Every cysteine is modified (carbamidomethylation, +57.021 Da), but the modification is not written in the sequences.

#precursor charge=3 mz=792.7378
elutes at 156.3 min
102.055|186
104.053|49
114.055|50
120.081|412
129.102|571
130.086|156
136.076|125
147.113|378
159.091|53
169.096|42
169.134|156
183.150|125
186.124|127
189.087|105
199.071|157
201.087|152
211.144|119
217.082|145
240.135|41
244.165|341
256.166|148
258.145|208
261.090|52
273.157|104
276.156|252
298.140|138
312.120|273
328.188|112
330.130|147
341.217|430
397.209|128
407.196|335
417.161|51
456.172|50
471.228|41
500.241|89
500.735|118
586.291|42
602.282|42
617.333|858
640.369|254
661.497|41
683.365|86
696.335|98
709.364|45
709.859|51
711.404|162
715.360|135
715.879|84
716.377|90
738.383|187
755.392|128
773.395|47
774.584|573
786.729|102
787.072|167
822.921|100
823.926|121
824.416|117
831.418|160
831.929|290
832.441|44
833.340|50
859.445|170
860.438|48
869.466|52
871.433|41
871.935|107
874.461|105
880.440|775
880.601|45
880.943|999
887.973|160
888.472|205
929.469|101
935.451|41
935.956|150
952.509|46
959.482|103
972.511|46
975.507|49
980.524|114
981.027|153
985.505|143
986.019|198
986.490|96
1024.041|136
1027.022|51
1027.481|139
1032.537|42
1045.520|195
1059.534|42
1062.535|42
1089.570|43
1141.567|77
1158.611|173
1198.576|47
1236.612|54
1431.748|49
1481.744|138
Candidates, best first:
1. [Acetyl]-ASESGKLWGGRFVGAVDPIMEK [very high, 99%]
Elemental formula: C106H166N28O32S; Monoisotopic mass: 2375.1944 Da; Error: -1.2 ppm; Intensity explained: 54%; Source protein: Argininosuccinate lyase (ASL, P04424); Position in protein: 2-23; Taxon: Homo sapiens; Measured neutral mass: 2375.192 Da
Annotated peaks: 102.055 = imm E | 104.053 = imm M | 114.055 = b1 | 120.081 = imm F | 129.102 = y1-H2O | 130.086 = y1-NH3 | 147.113 = y1 | 159.091 = imm W | 201.087 = b2 | 258.145 = y2-H2O | 273.157 = internal SGK | 276.156 = y2 | 312.120 = b3-H2O | 330.130 = b3 | 407.196 = y3 | 417.161 = b4 | 456.172 = b5-H2O | 471.228 = b9-NH3++ | 586.291 = b11++ | 602.282 = b6 | 617.333 = y5 | 709.364 = b13++ | 715.360 = b7 | 738.383 = y14++ | 773.395 = b15++ | 786.729 = prec-H2O+++ | 787.072 = prec-NH3+++ | 822.921 = b16++ | 831.418 = y7 | 871.433 = b17-H2O++ | 871.935 = b17-NH3++ | 880.440 = b17++ | 880.943 = b17++ M+1 | 887.973 = y16++ | 888.472 = y16++ M+1 | 959.482 = y9 | 980.524 = y18++ | 981.027 = y18++ M+1 | 985.505 = b19++ | 1024.041 = y19++

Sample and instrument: Origin (species): Homo sapiens. Recorded for this sample: method: Q Exactive, LC-MS/MS. Peptides were generated by digestion with trypsin. The data were collected using HCD fragmentation.